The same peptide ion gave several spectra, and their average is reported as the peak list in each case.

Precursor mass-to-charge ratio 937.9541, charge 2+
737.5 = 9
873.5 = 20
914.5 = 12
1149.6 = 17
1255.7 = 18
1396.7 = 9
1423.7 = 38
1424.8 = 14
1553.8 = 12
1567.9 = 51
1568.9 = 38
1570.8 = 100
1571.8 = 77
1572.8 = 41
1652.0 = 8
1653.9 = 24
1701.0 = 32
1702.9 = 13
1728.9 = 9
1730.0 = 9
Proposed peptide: [iTRAQ8plex]-GPLGNC[Carbamidomethyl]VFTGDYDR
Posterior probability: 0.60
Explained peaks:
| m/z | ion |
|---|---|
| 873.5 | y7 |
| 1149.6 | b8 |
| 1701.0 | b13 |
| 1567.9 | b12-H2O |
| 1568.9 | b12-H2O+i |

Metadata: Species of origin: Arabidopsis thaliana. Fragmentation type: CID. The fragment scans are low resolution (about ±0.5 m/z).